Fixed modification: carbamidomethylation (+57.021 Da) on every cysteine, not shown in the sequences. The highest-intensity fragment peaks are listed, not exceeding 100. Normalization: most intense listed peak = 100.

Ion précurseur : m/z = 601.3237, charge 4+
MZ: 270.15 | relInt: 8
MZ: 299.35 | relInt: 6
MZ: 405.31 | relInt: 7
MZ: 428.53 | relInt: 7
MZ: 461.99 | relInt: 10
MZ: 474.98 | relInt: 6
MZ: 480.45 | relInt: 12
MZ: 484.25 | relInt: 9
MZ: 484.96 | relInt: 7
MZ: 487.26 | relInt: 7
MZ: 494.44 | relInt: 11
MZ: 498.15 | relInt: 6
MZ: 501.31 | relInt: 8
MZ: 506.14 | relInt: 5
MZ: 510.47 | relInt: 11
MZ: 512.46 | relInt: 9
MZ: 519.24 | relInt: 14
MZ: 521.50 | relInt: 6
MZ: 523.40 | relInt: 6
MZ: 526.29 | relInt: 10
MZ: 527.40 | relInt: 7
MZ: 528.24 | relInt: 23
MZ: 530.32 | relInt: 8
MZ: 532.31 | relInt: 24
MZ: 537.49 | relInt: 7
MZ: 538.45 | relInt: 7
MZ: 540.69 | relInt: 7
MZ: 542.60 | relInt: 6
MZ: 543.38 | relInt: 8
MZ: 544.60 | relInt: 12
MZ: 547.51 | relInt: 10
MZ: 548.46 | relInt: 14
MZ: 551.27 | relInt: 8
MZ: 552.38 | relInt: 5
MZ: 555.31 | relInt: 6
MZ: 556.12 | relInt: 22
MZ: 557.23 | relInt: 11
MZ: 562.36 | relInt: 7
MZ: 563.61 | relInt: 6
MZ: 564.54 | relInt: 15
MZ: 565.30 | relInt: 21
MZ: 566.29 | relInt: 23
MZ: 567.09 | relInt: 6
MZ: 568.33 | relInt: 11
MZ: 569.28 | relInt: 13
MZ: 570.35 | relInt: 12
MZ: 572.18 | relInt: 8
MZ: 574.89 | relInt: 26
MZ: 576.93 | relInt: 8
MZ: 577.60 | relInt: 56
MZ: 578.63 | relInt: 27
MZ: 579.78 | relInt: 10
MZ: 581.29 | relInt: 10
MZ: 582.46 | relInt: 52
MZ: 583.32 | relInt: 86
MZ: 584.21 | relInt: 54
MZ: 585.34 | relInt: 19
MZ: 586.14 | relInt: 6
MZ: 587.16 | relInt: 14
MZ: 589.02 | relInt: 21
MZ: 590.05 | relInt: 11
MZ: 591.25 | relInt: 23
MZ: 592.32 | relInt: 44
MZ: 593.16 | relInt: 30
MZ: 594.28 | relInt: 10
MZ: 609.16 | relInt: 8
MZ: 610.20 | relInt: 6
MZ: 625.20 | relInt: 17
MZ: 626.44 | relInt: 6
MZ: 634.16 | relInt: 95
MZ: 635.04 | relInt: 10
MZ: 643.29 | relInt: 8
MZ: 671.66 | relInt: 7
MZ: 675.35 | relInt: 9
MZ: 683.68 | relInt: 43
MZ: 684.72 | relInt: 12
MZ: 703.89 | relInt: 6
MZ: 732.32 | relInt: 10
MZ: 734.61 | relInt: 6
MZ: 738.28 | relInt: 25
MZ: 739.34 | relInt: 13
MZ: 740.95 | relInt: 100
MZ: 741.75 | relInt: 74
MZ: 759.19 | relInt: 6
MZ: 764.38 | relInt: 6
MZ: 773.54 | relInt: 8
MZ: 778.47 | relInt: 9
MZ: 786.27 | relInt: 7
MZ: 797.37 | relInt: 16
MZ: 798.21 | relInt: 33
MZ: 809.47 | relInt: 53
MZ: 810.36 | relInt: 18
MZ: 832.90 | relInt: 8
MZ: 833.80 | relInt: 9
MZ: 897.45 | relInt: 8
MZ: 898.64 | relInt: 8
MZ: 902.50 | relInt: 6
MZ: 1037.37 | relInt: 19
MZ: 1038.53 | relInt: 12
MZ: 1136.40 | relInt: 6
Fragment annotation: 740.95 (y13 2+), 634.16 (y11 2+), 577.60 (y10 2+), 809.47 (b7), 582.46 (y5), 592.32 (b5-NH3), 683.68 (y12 2+), 738.28 (b6), 591.25 (b5-H2O), 565.30 (y5-NH3), 810.36 (b7 isotope), 797.37 (y14 2+), 519.24 (b9 2+), 739.34 (b6 isotope), 480.45 (b4), 494.44 (y13 3+), 461.99 (b8 2+), 484.25 (y8 2+), 897.45 (y16 2+), 270.15 (b2), 832.90 (y15 2+)
Leading candidate: (ac)-ARPLEEALDVIVSTFHKYSGK (prob. 0.99)
Mods: acetylation on the N-terminus
Chemical formula: C109H172N28O33
Monoisotopic mass: 2401.2642 Da
Error: +0.6 ppm
Intensity explained: 38%
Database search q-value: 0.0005
Protein: Protein S100-A4 (S100a4, P07091)
Position in protein: 2-22
Protein's organism: Mus musculus

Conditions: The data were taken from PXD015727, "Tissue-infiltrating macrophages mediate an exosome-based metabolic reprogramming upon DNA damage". organism=Mus musculus. Serum-free BMDM media (24 h) concentrated with Amicon filters, 10% SDS-PAGE, lane cut into 16 slices, in-gel trypsin digestion; nLC-ESI-MS/MS on LTQ-Orbitrap XL with Easy nLC, C18 Reprosil column, water-acetonitrile gradient. The sample: run type: fraction series; material: bone marrow-derived macrophage conditioned medium; medium: serum-free medium; time: 24 hours culture; extract: SDS-PAGE gel slices, in-gel trypsin digest. Proteins were proteolysed with trypsin. Low-resolution MS/MS; allow 0.5 m/z on fragment masses.